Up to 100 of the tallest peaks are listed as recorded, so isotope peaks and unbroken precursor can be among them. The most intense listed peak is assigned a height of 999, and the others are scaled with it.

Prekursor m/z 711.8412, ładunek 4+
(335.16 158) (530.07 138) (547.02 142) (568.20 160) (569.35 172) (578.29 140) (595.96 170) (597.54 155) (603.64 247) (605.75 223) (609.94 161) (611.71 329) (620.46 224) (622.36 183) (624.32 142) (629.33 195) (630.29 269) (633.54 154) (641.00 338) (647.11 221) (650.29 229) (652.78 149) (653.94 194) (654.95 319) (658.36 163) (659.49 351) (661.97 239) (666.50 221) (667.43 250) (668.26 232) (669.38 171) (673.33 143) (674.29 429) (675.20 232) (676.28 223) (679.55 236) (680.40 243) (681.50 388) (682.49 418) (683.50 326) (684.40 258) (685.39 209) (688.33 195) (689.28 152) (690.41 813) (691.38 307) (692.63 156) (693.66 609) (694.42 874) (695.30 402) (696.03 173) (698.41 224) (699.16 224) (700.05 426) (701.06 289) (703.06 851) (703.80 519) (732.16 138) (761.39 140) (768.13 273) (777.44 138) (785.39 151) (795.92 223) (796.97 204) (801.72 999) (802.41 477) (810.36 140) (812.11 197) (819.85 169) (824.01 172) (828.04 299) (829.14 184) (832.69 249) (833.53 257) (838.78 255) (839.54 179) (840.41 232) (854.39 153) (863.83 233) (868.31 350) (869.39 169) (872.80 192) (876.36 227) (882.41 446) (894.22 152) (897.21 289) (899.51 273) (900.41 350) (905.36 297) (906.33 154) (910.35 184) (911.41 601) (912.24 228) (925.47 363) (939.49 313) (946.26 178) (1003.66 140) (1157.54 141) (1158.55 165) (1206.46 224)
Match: ISEIPNRDGHATDEEKLASTSSC[+57.0215]AQK
ID confidence: high, 99%
Elemental formula: C115H190N36O46S
Precursor error: +0.0 ppm
Matched intensity: 21%
Organism: Mus musculus
Ions assigned:
  595.96 b11(2+)
  641.00 y18(3+)
  680.40 y6
  703.80 b13(2+)
  777.44 y14(2+)
  801.72 y22(3+)
  810.36 b7
  828.04 y15(2+)
  868.31 y8
  869.39 y8 M+1
  882.41 y24(3+)
  897.21 b16(2+)
  900.41 b25(3+)
  911.41 y25(3+)
  925.47 b8
  939.49 y9

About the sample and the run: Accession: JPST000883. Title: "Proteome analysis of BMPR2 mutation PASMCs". The sample is from Mus musculus. The digesting enzyme was trypsin. Mass spectrometer: Orbitrap Fusion ETD. Fragment m/z values are accurate only to about 0.5.